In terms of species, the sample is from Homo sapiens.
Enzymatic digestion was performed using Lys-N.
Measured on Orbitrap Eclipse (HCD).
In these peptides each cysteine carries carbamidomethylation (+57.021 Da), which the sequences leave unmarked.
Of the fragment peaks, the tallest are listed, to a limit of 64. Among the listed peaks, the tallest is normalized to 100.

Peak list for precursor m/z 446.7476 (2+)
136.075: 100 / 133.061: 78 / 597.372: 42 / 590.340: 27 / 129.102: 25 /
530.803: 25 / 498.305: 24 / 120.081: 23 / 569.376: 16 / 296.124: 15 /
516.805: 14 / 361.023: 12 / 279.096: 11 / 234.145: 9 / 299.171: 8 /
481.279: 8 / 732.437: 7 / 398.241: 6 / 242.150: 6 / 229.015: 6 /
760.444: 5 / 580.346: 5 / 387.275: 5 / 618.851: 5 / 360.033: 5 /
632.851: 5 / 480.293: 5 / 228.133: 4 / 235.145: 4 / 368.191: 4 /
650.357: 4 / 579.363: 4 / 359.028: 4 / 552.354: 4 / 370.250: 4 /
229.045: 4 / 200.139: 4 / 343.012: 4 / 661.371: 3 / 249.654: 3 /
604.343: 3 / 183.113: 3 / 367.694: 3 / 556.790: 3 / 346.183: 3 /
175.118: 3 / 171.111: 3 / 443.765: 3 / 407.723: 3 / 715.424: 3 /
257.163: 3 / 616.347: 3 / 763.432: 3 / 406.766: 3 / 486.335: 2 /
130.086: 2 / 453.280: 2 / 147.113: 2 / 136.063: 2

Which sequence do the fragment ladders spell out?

From precursor m/z 446.7476 and charge 2+, the neutral mass comes to 891.481 Da.

For the b series, read from the N-terminus and start from a proton (1.007):
b2 200.139: +199.132 = possibly A + K (order not shown)
b3 257.163: +57.024 = G
b4 370.250: +113.087 = L/I
b5 498.305: +128.055 = Q
b6 597.372: +99.067 = V
b7 760.444: +163.072 = Y
Step from the last b ion to MH+ less water: 114.03 = N

Sequence with mass gaps: [gap 199.132]GLQVYN. L stands for leucine or isoleucine, which have the same mass.

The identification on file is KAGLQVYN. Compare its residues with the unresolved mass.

KA accounts for the 199.132 gap (calc. 199.132).
Peptide mass: 891.481 Da (calculated).

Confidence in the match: 99%
Fragment ions: 133.06 y1 | 136.08 Imm-Y | 171.11 int(GL) | 183.11 b2-NH3 | 200.14 b2 | 228.13 int(QV) | 242.15 int(LQ) | 249.65 b5 2+ | 257.16 b3 | 279.10 y2-NH3 | 296.12 y2 | 299.17 int(GLQ) | 370.25 b4 | 398.24 int(GLQV) | 480.29 b5-H2O | 481.28 b5-NH3 | 498.31 b5 | 569.38 a6 | 579.36 b6-H2O | 580.35 b6-NH3 | 597.37 b6 | 732.44 a7 | 760.44 b7